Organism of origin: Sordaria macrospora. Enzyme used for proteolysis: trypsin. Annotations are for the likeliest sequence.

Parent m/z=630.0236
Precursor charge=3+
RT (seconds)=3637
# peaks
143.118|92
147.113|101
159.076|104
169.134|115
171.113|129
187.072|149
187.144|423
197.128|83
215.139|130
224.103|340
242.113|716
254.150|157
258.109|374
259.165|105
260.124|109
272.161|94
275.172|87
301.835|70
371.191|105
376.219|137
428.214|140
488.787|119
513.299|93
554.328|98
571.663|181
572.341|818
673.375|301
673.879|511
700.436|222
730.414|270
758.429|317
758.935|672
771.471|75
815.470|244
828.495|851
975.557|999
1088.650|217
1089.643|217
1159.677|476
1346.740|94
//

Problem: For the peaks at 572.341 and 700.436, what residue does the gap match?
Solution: Here the gap is 128.095, a match for lysine (K) with its residue mass of 128.095.

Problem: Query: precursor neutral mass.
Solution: Multiplying (m/z − 1.00728) by 3 gives a neutral mass of 1887.049 Da.

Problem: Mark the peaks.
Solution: y1 +K at 147.113 | y3 +GA at 275.172 | y4 +T at 376.219 | y6 +PV at 572.341 | y7 +K at 700.436 | y8 +A at 771.471 | y9 +G at 828.495 | y10 +F at 975.557 | y11 +L at 1088.650 | y12 +A at 1159.677 | y14^2+ +GE at 673.375 | y16^2+ +GL at 758.429 | b2 +AS at 159.076 | b3 +T at 260.124 | y6-18 at 554.328 | b3-18 at 242.113 | int. LG-28 at 143.118 | int. PV-28 at 169.134 | int. LG at 171.113 | int. GE at 187.072 | int. TL-28 at 187.144 | int. PV at 197.128 | int. TL at 215.139 | int. TLG-18 at 254.150 | int. GEA at 258.109 | int. TLG at 272.161 | int. LGEA at 371.191

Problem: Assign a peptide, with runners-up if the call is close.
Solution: {"ASTLGLGEALFGAKPVTGAK": "firm, 99%"}

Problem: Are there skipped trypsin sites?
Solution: No missed cleavages.

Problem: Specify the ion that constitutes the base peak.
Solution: m/z 975.557 is labelled y10, which refers to the last 10 residues (FGAKPVTGAK), charge 1+.

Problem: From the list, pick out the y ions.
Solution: y1, y3, y4, y6, y7, y8, y9, y10, y11, y12, y14 and y16.

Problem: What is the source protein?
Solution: Programmed cell death protein 2 C-terminal domain-containing protein (SMACR_06052, A0A8S8ZML0), residues 138 to 157.